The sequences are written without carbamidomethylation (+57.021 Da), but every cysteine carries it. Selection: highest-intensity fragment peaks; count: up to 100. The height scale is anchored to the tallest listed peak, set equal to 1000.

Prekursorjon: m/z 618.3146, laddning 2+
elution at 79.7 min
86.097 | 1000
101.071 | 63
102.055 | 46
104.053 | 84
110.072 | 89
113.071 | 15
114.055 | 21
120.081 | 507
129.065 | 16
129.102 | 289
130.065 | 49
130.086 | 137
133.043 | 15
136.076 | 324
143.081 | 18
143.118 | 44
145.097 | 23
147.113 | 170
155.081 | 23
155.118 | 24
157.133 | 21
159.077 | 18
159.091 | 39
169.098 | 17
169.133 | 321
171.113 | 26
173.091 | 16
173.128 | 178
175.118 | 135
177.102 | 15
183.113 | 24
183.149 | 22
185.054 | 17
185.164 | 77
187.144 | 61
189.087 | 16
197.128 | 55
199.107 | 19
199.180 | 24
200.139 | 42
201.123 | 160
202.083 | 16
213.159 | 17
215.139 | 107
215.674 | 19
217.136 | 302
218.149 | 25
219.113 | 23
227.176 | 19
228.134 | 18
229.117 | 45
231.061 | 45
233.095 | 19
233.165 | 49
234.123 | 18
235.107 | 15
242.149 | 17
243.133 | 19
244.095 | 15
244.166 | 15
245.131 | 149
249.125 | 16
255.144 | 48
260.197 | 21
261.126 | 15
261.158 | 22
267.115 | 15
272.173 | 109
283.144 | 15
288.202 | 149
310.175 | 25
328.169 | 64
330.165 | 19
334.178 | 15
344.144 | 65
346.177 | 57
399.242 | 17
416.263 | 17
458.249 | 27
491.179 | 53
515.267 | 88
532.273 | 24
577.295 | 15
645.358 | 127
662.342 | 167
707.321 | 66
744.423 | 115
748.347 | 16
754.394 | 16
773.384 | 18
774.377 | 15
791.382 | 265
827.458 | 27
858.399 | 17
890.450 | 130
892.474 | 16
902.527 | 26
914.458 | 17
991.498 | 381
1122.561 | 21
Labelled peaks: 175.118 [y(1)]; 272.173 [y(2)]; 458.249 [y(3)]; 515.267 [y(4)]; 662.342 [y(5)]; 791.382 [y(6)]; 890.450 [y(7)]; 991.498 [y(8)]; 245.131 [b(2)]; 346.177 [b(3)]; 255.144 [y(2)-NH3]; 328.169 [b(3)-H2O]; 217.136 [a(2)]; 173.128 [internal TV-CO]; 183.113 [internal TV-H2O]; 201.123 [internal TV]; 229.117 [internal VE]; 233.095 [internal MT]; 330.165 [internal TVE]; 86.097 [imm. L/I]; 102.055 [imm. E]; 104.053 [imm. M]; 120.081 [imm. F]; 159.091 [imm. W]
First choice: LMTVEFGWPR (0.99)
Mods: none
Chemical formula: C58H86N14O14S
Calculated mass: 1234.6169 Da
Precursor error: -1.8 ppm
Matched intensity: 54%
Cleavages seen: 8 of 9
Organism: Nasonia vitripennis
Order not fixed by the main ion series: L1-M2

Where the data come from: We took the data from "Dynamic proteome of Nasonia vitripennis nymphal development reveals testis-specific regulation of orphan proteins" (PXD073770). Species of origin: Nasonia vitripennis. The proteins underwent trypsin digestion. Instrument used: Q Exactive HF.